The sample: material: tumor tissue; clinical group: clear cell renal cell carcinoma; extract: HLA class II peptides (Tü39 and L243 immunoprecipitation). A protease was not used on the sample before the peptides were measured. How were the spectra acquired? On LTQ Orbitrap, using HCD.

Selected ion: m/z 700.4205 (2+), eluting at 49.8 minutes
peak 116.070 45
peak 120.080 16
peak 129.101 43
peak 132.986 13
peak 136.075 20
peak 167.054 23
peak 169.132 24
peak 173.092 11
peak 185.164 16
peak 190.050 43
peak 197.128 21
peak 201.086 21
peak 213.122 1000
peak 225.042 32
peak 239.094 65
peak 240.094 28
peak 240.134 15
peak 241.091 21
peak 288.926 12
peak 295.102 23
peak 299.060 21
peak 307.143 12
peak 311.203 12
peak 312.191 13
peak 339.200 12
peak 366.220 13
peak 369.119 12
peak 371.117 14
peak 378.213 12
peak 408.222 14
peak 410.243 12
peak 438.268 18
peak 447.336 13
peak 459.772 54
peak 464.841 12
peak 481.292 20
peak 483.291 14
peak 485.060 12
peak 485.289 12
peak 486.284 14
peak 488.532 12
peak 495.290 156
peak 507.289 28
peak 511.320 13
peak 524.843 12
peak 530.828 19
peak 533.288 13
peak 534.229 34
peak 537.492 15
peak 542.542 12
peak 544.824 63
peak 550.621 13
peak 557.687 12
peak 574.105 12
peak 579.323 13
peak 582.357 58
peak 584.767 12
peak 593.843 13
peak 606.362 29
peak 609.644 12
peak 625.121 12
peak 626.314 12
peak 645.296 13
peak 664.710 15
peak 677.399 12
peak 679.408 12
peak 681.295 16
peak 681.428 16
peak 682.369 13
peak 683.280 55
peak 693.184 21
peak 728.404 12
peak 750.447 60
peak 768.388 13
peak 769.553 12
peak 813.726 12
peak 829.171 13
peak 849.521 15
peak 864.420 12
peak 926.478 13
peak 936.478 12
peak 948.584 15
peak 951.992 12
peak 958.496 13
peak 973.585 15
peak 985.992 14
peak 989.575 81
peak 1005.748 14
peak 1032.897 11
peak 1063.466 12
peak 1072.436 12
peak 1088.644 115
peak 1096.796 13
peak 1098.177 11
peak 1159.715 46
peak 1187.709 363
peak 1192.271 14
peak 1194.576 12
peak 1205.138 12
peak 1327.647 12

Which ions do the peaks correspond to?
{"213.122": "y2", "1187.709": "b13", "495.290": "b11++", "1088.644": "b12", "989.575": "b11", "544.824": "b12++", "750.447": "b8", "582.357": "b6", "459.772": "b10++", "1159.715": "a13", "116.070": "y1", "507.289": "int PAPAAV", "169.132": "a2", "197.128": "b2", "438.268": "int PAAVV", "240.134": "int APA", "486.284": "b11-H2O++", "408.222": "int PAPAA", "483.291": "int PSKVA", "511.320": "b5", "593.843": "y13-NH3++", "312.191": "y3", "339.200": "int VAPA", "679.408": "b7"}

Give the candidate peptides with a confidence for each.
VPSKVAPAPAAVVPP
Certainty: 99%

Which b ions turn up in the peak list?
b2, b5, b6, b7, b8, b10, b11, b12 and b13.

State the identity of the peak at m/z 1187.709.
It is b13 at m/z 1187.709: the first 13 residues (VPSKVAPAPAAVV), charge 1+.